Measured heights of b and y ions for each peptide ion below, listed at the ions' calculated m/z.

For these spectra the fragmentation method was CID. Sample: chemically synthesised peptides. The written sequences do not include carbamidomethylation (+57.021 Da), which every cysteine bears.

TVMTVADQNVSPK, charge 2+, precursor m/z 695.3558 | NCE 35
-----
201.12 0.01 [b2]
244.17 0.11 [y2]
331.20 0.50 [y3]
332.16 0.07 [b3]
394.20 0.01 [y7²⁺]
430.27 0.03 [y4]
433.21 0.05 [b4]
479.25 0.01 [y9²⁺]
529.78 0.02 [y10²⁺]
532.28 0.14 [b5]
544.31 0.09 [y5]
595.30 0.46 [y11²⁺]
603.32 0.07 [b6]
644.83 0.01 [y12²⁺]
672.37 0.08 [y6]
718.34 0.03 [b7]
787.39 0.30 [y7]
846.40 0.03 [b8]
858.43 1.00 [y8]
957.50 0.18 [y9]
960.45 0.03 [b9]
1058.55 0.19 [y10]
1059.51 0.61 [b10]
1146.55 0.18 [b11]
1189.59 0.12 [y11]
1243.60 0.01 [b12]
-----

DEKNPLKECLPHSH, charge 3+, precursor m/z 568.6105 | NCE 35
-----
156.08 0.01 [y1]
187.09 0.05 [b3²⁺]
239.11 0.05 [y4²⁺]
243.11 0.18 [y2]
244.11 0.05 [b4²⁺]
245.08 0.09 [b2]
349.18 0.02 [b6²⁺]
373.17 0.10 [b3]
375.67 0.05 [y6²⁺]
380.17 0.07 [y3]
413.23 0.09 [b7²⁺]
440.19 0.13 [y7²⁺]
477.22 0.76 [y4]
487.21 1.00 [b4]
504.24 0.35 [y8²⁺]
557.76 0.47 [b9²⁺]
584.27 0.04 [b5]
590.30 0.13 [y5]
609.31 0.99 [y10²⁺]
614.31 0.23 [b10²⁺]
662.83 0.12 [b11²⁺]
666.33 0.88 [y11²⁺]
697.35 0.27 [b6]
730.38 0.61 [y12²⁺]
731.36 0.44 [b12²⁺]
750.34 0.21 [y6]
774.88 0.48 [b13²⁺]
794.90 0.07 [y13²⁺]
825.45 0.12 [b7]
879.38 0.23 [y7]
954.49 0.03 [b8]
1007.47 0.10 [y8]
1114.52 0.01 [b9]
1217.61 0.01 [y10]
1227.60 0.02 [b10]
-----

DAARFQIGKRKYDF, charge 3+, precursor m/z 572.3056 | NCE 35
-----
166.09 0.04 [y1]
187.07 0.07 [b2]
207.61 0.01 [b4²⁺]
258.11 0.03 [b3]
281.11 0.09 [y2]
281.14 0.09 [b5²⁺]
286.64 0.01 [y4²⁺]
345.17 0.10 [b6²⁺]
364.69 0.02 [y5²⁺]
401.71 0.02 [b7²⁺]
414.21 0.07 [b4]
428.74 0.05 [y6²⁺]
430.22 0.03 [b8²⁺]
444.18 0.04 [y3]
457.25 0.14 [y7²⁺]
513.79 0.19 [y8²⁺]
572.27 0.01 [y4]
572.32 0.01 [b10²⁺]
577.82 0.01 [y9²⁺]
636.37 0.50 [b11²⁺]
651.35 0.19 [y10²⁺]
689.34 0.45 [b6]
717.90 0.76 [b12²⁺]
728.37 0.22 [y5]
729.40 0.10 [y11²⁺]
764.92 0.39 [y12²⁺]
775.42 1.00 [b13²⁺]
800.44 0.03 [y13²⁺]
802.42 0.10 [b7]
856.47 0.06 [y6]
859.44 0.08 [b8]
913.49 0.24 [y7]
987.54 0.02 [b9]
1026.57 0.05 [y8]
1143.64 0.01 [b10]
1154.63 0.01 [y9]
1301.70 0.01 [y10]
-----

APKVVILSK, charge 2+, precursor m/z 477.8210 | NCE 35
-----
147.11 0.05 [y1]
169.10 0.05 [b2]
234.14 0.10 [y2]
248.17 0.01 [b5²⁺]
280.19 0.01 [y5²⁺]
297.19 0.08 [b3]
347.23 0.09 [y3]
361.25 0.01 [b7²⁺]
393.78 1.00 [y7²⁺]
396.26 0.15 [b4]
404.77 0.01 [b8²⁺]
442.30 0.94 [y8²⁺]
460.31 0.23 [y4]
495.33 0.06 [b5]
559.38 0.43 [y5]
608.41 0.09 [b6]
658.45 0.58 [y6]
721.50 0.15 [b7]
786.54 0.29 [y7]
808.53 0.11 [b8]
883.60 0.02 [y8]
-----

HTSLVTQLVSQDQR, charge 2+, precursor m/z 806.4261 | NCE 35
-----
239.11 0.07 [b2]
303.18 0.57 [y2]
326.15 0.02 [b3]
418.20 0.11 [y3]
423.23 0.01 [y7²⁺]
439.23 0.09 [b4]
487.26 0.01 [y8²⁺]
490.28 0.01 [b9²⁺]
537.78 0.01 [y9²⁺]
538.30 0.27 [b5]
546.26 0.14 [y4]
587.31 0.01 [y10²⁺]
597.83 0.01 [b11²⁺]
633.30 0.90 [y5]
639.35 0.08 [b6]
643.86 0.01 [y11²⁺]
655.34 0.01 [b12²⁺]
687.37 0.01 [y12²⁺]
732.36 0.54 [y6]
737.90 0.01 [y13²⁺]
767.40 0.24 [b7]
845.45 0.39 [y7]
880.49 0.34 [b8]
973.51 0.29 [y8]
979.56 0.69 [b9]
1066.59 0.15 [b10]
1074.55 1.00 [y9]
1173.62 0.33 [y10]
1194.65 0.15 [b11]
1286.71 0.18 [y11]
1309.67 0.67 [b12]
1373.74 0.72 [y12]
1437.73 0.10 [b13]
1474.79 0.12 [y13]
-----

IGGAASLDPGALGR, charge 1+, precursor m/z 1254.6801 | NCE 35
-----
416.26 0.01 [y4]
457.24 0.01 [b6]
473.28 0.01 [y5]
570.32 1.00 [b7]
570.34 1.00 [y6]
685.35 0.01 [b8]
685.36 0.01 [y7]
782.40 0.01 [b9]
798.45 0.01 [y8]
885.48 0.01 [y9]
910.46 0.01 [b11]
956.52 0.01 [y10]
1023.55 0.01 [b12]
1027.55 0.01 [y11]
1080.57 0.01 [b13]
1084.57 0.02 [y12]
1141.60 0.01 [y13]
-----

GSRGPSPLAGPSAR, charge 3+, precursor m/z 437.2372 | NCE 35
-----
145.06 0.01 [b2]
151.08 0.01 [b3²⁺]
167.10 0.01 [y3²⁺]
175.12 0.01 [y1]
215.62 0.15 [y4²⁺]
228.12 0.01 [b5²⁺]
244.13 0.07 [y5²⁺]
246.16 0.02 [y2]
279.65 0.10 [y6²⁺]
301.16 0.01 [b3]
320.16 0.10 [b7²⁺]
333.19 0.04 [y3]
336.20 0.01 [y7²⁺]
358.18 0.01 [b4]
376.71 0.47 [b8²⁺]
384.72 0.17 [y8²⁺]
412.22 1.00 [b9²⁺]
428.24 0.18 [y9²⁺]
430.24 0.40 [y4]
440.74 0.01 [b10²⁺]
455.24 0.01 [b5]
476.76 0.01 [y10²⁺]
487.26 0.62 [y5]
489.26 0.02 [b11²⁺]
532.78 0.07 [b12²⁺]
542.27 0.11 [b6]
558.30 0.42 [y6]
568.30 0.02 [b13²⁺]
583.33 0.02 [y12²⁺]
639.32 0.01 [b7]
671.38 0.04 [y7]
752.40 0.07 [b8]
768.44 0.01 [y8]
823.44 0.03 [b9]
880.46 0.03 [b10]
952.52 0.01 [y10]
-----

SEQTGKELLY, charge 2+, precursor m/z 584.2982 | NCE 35
-----
182.08 0.24 [y1]
217.08 0.05 [b2]
295.17 0.19 [y2]
316.16 0.01 [b6²⁺]
333.20 0.01 [y5²⁺]
345.14 0.05 [b3]
361.71 0.01 [y6²⁺]
380.68 0.01 [b7²⁺]
408.25 0.02 [y3]
412.23 0.01 [y7²⁺]
437.22 0.13 [b8²⁺]
446.19 0.11 [b4]
476.26 0.40 [y8²⁺]
493.76 0.83 [b9²⁺]
503.21 0.22 [b5]
537.29 0.03 [y4]
631.30 0.07 [b6]
665.39 0.16 [y5]
722.41 0.15 [y6]
760.35 0.05 [b7]
823.46 0.16 [y7]
873.43 0.46 [b8]
951.51 0.08 [y8]
986.52 1.00 [b9]
1080.56 0.01 [y9]
-----

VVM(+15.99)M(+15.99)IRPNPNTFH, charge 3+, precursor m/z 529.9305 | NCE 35
-----
152.08 0.01 [y2²⁺]
156.08 0.01 [y1]
199.14 0.04 [b2]
303.15 0.01 [y2]
308.15 0.01 [y5²⁺]
346.18 0.02 [b3]
365.17 0.01 [y6²⁺]
381.70 0.05 [b6²⁺]
404.19 0.01 [y3]
413.70 0.01 [y7²⁺]
430.23 0.01 [b7²⁺]
487.25 0.01 [b8²⁺]
491.75 0.09 [y8²⁺]
493.21 0.01 [b4]
518.24 0.02 [y4]
535.78 0.01 [b9²⁺]
548.29 0.06 [y9²⁺]
592.80 0.01 [b10²⁺]
606.30 0.02 [b5]
615.29 0.01 [y5]
621.81 0.14 [y10²⁺]
643.32 0.02 [b11²⁺]
695.32 1.00 [y11²⁺]
716.86 0.02 [b12²⁺]
729.33 0.01 [y6]
744.86 0.08 [y12²⁺]
762.40 0.01 [b6]
826.38 0.04 [y7]
973.50 0.01 [b8]
982.49 0.01 [y8]
1070.55 0.01 [b9]
1095.57 0.01 [y9]
1184.59 0.01 [b10]
1242.60 0.01 [y10]
1285.64 0.01 [b11]
-----

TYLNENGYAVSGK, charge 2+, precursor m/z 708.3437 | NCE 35
-----
204.13 0.02 [y2]
265.12 0.32 [b2]
291.17 0.50 [y3]
312.67 0.01 [y6²⁺]
341.18 0.01 [y7²⁺]
378.20 0.14 [b3]
390.23 0.15 [y4]
398.20 0.01 [y8²⁺]
461.27 0.26 [y5]
462.72 0.03 [y9²⁺]
492.25 0.08 [b4]
621.29 0.16 [b5]
624.34 0.10 [y6]
657.82 0.08 [y12²⁺]
681.36 0.34 [y7]
735.33 0.06 [b6]
792.35 0.02 [b7]
795.40 0.56 [y8]
924.44 0.44 [y9]
955.42 0.06 [b8]
1026.45 0.06 [b9]
1038.49 1.00 [y10]
1125.52 0.31 [b10]
1151.57 0.82 [y11]
1212.55 0.07 [b11]
1269.57 0.01 [b12]
1314.63 0.01 [y12]
-----

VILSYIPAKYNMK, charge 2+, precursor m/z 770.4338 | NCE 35
-----
278.15 0.02 [y2]
326.24 0.03 [b3]
392.20 0.03 [y3]
413.28 0.03 [b4]
426.23 0.03 [y7²⁺]
493.31 0.12 [b9²⁺]
555.26 0.07 [y4]
564.30 0.03 [y9²⁺]
576.34 0.17 [b5]
607.82 0.14 [y10²⁺]
631.86 0.05 [b11²⁺]
664.36 0.50 [y11²⁺]
683.35 0.07 [y5]
689.42 0.11 [b6]
697.38 0.08 [b12²⁺]
720.90 0.08 [y12²⁺]
754.39 0.11 [y6]
851.44 1.00 [y7]
857.51 0.04 [b8]
964.53 0.29 [y8]
985.61 0.02 [b9]
1127.59 0.18 [y9]
1148.67 0.04 [b10]
1214.62 0.16 [y10]
1262.71 0.08 [b11]
1327.71 0.10 [y11]
1393.75 0.10 [b12]
-----

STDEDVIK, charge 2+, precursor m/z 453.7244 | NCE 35
-----
147.11 0.04 [y1]
189.09 0.25 [b2]
260.20 0.03 [y2]
302.17 0.01 [y5²⁺]
304.11 0.02 [b3]
359.27 0.03 [y3]
359.68 0.03 [y6²⁺]
410.21 0.07 [y7²⁺]
433.16 0.02 [b4]
474.29 0.03 [y4]
548.18 0.02 [b5]
603.33 0.09 [y5]
647.25 0.04 [b6]
718.36 1.00 [y6]
760.34 0.06 [b7]
819.41 0.02 [y7]
-----